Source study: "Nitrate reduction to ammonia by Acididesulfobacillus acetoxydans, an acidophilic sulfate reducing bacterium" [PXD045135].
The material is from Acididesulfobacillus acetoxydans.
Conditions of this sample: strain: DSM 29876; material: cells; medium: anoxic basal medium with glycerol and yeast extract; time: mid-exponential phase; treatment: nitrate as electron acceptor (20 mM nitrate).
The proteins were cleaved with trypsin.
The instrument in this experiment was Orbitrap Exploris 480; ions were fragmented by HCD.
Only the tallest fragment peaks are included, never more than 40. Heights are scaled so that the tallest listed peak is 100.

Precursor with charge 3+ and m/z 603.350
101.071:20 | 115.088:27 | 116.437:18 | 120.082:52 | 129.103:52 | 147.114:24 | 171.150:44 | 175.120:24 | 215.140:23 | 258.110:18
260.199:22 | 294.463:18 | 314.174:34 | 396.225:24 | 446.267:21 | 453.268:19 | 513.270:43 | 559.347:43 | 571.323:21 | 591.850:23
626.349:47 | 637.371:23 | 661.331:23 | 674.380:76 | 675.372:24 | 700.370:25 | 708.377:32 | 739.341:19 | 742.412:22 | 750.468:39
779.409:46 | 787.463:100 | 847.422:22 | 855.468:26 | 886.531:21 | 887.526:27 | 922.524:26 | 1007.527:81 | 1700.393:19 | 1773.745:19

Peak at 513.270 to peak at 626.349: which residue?
It works out to 113.079, which fits leucine or isoleucine (L/I) (residue mass 113.084).

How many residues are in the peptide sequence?
It has 18 residues.

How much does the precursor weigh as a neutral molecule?
Neutral mass = 3 × (m/z − 1.00728) = 1807.028 Da.

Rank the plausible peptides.
#1 AAQELLPAGAVLDIADLK: 99%

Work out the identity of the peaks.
[(101.071, "imm(Q)"), (115.088, "a2"), (129.103, "y1-H2O"), (147.114, "y1"), (260.199, "y2"), (396.225, "int PAGAV"), (446.267, "y4"), (513.270, "b5"), (559.347, "y5"), (591.850, "y12++"), (626.349, "b6"), (674.380, "y6"), (787.463, "y7"), (886.531, "y8")]
Probable second peptide in the scan: VVDLAAYVAER [z=2] - y1 175.120, b3 314.174, y6 708.377, y7 779.409, y9 1007.527